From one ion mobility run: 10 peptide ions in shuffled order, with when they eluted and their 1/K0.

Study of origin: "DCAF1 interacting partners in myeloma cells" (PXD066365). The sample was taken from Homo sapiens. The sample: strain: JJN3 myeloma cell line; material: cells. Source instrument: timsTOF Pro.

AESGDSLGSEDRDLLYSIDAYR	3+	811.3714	92.8	0.917
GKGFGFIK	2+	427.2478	45.3	0.787
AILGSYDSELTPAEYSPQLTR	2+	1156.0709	92.5	1.228
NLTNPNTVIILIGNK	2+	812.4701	91.7	1.048
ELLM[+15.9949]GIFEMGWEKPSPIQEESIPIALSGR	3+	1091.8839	110.4	1.059
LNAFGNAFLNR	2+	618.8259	78.8	0.925
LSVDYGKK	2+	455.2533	32.6	0.815
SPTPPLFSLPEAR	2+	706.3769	89.1	0.956
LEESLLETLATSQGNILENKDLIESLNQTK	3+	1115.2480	109.2	1.153
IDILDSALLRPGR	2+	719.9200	89.2	1.012